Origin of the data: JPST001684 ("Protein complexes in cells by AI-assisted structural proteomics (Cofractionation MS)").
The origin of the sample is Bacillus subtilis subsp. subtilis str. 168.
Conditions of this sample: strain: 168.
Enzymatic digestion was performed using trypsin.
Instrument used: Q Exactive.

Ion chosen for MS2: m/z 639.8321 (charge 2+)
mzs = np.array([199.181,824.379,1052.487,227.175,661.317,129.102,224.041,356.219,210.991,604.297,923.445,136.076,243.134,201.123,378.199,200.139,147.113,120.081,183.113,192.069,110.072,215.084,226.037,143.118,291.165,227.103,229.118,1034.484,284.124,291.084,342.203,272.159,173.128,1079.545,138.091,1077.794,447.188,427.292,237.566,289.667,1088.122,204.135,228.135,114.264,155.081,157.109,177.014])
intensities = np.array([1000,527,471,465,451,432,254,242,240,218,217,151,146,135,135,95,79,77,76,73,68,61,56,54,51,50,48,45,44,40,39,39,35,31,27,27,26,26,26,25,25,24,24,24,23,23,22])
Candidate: IIEVYGPESSGK, almost certain
Matched intensity: 78%
Bond coverage: 9 of 11
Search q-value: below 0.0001
Organism: Bacillus subtilis
Residues whose order the peaks leave open: P7-E8
Fragment assignments:
m/z 129.10: y1-H2O
m/z 136.08: imm Y
m/z 147.11: y1
m/z 155.08: internal-GP
m/z 199.18: a2
m/z 201.12: internal-EV-CO
m/z 204.14: y2
m/z 227.10: internal-PE
m/z 227.18: b2
m/z 229.12: internal-EV
m/z 243.13: internal-IE
m/z 284.12: internal-GPE
m/z 291.17: y3
m/z 342.20: internal-IEV
m/z 356.22: b3
m/z 378.20: y4
m/z 447.19: internal-YGPE
m/z 604.30: y6
m/z 661.32: y7
m/z 824.38: y8
m/z 923.45: y9
m/z 1034.48: y10-H2O
m/z 1052.49: y10